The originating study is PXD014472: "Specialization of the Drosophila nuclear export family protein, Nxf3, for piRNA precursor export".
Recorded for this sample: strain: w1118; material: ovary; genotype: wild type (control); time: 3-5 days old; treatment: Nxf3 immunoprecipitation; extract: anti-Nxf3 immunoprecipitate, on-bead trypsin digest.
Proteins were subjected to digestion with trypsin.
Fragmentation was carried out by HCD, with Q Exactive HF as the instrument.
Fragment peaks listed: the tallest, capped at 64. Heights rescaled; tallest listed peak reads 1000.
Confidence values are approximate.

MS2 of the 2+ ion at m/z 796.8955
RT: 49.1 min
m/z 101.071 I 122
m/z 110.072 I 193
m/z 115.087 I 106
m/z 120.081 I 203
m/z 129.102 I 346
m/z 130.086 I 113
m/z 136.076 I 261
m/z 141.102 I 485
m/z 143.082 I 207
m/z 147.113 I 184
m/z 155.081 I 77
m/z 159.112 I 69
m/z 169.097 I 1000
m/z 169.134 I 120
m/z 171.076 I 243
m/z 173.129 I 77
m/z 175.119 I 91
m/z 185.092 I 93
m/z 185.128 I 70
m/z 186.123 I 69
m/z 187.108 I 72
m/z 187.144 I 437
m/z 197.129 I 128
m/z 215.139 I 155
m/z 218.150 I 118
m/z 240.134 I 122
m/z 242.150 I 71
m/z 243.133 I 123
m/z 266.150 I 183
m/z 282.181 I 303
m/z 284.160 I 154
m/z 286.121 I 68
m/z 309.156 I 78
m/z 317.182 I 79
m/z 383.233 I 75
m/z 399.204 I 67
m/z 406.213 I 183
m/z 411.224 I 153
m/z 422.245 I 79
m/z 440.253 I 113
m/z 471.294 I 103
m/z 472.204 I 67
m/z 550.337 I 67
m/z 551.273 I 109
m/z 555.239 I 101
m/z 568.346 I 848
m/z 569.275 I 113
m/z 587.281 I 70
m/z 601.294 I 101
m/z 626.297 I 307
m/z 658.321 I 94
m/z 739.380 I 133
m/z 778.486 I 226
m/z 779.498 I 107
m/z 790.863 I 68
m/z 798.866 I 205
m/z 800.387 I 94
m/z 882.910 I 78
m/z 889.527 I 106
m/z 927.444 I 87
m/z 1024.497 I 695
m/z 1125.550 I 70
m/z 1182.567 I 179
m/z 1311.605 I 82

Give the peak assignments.
y1 (147.113), y2 (218.150), y4 (406.213), y5 (569.275), y6 (626.297), y7 (739.380), y9 (927.444), y11 (1125.550), y12 (1182.567), y13 (1311.605), b2 (169.097), b3 (282.181), b4 (411.224), y1-18 (129.102), y1-17 (130.086), a2 (141.102), internal-PG (155.081), internal-AL (185.128), internal-LE-28 (215.139), internal-LE (243.133), internal-PGM (286.121), internal-PGMI (399.204), Imm-Y (136.076)

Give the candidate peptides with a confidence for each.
{"PALEGTPGMIGYGMAK": "99%"}

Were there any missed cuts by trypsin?
None present.

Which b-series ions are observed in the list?
b2, b3 and b4.